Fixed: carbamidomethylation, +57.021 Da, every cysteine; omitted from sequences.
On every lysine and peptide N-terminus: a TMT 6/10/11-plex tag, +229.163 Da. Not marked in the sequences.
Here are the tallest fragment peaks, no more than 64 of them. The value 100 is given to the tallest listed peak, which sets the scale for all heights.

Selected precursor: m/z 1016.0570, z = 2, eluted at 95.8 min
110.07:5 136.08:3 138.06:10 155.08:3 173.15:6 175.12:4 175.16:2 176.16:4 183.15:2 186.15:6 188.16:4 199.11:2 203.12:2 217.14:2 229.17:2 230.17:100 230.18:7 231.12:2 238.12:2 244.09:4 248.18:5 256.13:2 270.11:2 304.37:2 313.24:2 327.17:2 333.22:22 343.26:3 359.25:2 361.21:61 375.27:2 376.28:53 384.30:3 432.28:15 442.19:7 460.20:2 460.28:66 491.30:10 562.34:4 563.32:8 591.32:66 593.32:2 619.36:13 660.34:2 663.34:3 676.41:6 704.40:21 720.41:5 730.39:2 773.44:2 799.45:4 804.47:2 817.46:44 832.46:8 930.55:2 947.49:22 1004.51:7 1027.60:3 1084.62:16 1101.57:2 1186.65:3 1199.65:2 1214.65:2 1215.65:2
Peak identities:
internal GP	155.08
internal PT	199.11
internal VM-CO	203.12
intact tag	230.17
internal VM	231.12
internal PTG-H2O	238.12
internal QD	244.09
internal PTG	256.13
internal DGP	270.11
internal PTGA	327.17
a_1	333.22
y_1-NH3	359.25
b_1	361.21
y_1	376.28
a_2	432.28
internal PTGAD	442.19
b_2	460.28
y_2	491.30
y_3	562.34
a_3	563.32
b_3	591.32
y_4	619.36
a_4	676.41
b_4	704.40
y_5	720.41
y_6-H2O	799.45
a_5	804.47
y_6	817.46
b_5	832.46
y_7	930.55
b_6	947.49
b_7	1004.51
y_8	1027.60
y_9	1084.62
b_8	1101.57
a_9	1186.65
y_10	1199.65
b_9	1214.65
b_9 13C	1215.65
Proposed sequence: MVMIQDGPLPTGADK - very high
Modified residues: only the fixed ones; Explained intensity: 87%; Bond coverage: 14 of 14; Taxon: Homo sapiens; Measured neutral mass: 2030.099 Da

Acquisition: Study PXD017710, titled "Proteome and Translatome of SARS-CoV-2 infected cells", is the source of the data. The sample was prepared from Homo sapiens. Cleaved with trypsin. Acquisition details: instrument Q Exactive HF, fragmentation HCD.